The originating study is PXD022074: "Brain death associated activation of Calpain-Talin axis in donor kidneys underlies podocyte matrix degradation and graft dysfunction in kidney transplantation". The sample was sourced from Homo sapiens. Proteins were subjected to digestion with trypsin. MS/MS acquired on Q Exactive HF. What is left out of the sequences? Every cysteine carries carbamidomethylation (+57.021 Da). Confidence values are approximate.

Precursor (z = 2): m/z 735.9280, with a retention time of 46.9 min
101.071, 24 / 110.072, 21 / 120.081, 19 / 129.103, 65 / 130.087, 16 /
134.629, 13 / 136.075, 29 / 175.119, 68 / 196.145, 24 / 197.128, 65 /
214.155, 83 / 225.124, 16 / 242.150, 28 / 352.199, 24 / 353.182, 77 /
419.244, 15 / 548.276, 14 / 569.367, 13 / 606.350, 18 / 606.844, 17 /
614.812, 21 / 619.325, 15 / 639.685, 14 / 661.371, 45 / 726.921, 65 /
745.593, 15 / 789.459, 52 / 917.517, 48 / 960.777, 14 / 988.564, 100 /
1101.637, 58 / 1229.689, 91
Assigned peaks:
175.12 → y1+
419.24 → y3+
548.28 → y4+
661.37 → y5+
789.46 → y6+
917.52 → y7+
988.56 → y8+
1101.64 → y9+
1229.69 → y10+
242.15 → b2+
606.35 → y10-H2O++
606.84 → y10-NH3++
225.12 → b2-NH3+
352.20 → b3-H2O+
353.18 → b3-NH3+
101.07 → a1+
214.16 → a2+
726.92 → precursor-H2O++
Match: QIQLAQKLEIMR 99%
Formula: C64H115N19O18S
Precursor error: +1.8 ppm
Explained intensity: 71%
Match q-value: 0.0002
Organism: Homo sapiens
Stretches of unproven order: Q1-I2, I10-M11